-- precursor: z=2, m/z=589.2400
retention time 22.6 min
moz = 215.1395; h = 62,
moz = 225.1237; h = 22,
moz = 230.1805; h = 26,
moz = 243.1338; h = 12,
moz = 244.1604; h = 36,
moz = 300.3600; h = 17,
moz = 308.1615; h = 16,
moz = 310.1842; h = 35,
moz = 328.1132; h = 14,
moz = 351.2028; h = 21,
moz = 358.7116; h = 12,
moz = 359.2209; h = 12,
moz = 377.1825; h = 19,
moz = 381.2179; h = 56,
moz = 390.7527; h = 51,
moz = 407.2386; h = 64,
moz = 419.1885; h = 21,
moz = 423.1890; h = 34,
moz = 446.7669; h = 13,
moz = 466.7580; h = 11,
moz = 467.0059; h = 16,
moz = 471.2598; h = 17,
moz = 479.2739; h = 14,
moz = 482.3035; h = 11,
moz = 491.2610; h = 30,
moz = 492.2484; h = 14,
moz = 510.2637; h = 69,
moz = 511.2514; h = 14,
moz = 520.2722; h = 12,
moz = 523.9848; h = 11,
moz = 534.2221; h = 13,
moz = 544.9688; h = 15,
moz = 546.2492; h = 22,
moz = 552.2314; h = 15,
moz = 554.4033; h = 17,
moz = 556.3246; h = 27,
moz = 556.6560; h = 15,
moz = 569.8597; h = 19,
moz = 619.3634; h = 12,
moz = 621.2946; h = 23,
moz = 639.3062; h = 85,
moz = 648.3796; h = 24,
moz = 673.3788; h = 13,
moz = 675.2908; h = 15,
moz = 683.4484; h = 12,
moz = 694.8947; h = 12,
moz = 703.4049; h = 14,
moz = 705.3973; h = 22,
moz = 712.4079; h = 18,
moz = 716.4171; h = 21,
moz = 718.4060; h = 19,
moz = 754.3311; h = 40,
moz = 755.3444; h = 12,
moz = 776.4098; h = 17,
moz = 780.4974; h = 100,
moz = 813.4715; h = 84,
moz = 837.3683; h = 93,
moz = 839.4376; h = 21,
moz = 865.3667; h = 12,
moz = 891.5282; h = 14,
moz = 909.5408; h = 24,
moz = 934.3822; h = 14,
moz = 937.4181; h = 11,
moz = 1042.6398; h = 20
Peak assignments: 310.1842 is y2, 381.2179 is y3, 510.2637 is y4, 639.3062 is y5, 754.3311 is y6, 243.1338 is b2, 492.2484 is y4-H2O, 621.2946 is y5-H2O, 837.3683 is y7-H3PO4, 419.1885 is y7-H3PO4 2+, 225.1237 is b2-H2O, 215.1395 is a2
Proposed peptide: ELT(+79.97)DEEAER(+6.02) (near certain)
Formula: C37[13C]6H71N12O24P
Monoisotopic mass: 1176.4643 Da
Precursor mass error: +1.0 ppm
Matched intensity: 32%
Bond coverage: 6 of 8
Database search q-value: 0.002
Measured neutral mass: 1176.465 Da

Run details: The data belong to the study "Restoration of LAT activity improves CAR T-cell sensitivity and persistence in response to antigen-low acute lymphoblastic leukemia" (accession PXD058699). This one is from Homo sapiens. Experimental condition: strain: Jurkat (CD22BBz CAR clone) co-incubated with NALM6; material: cells; time: 15 min co-incubation; extract: phosphopeptides (TiO2 and Fe-NTA enrichment); fraction: high pH fraction 6. Protein cleavage by trypsin. MS/MS on Q Exactive HF-X, fragmentation by HCD.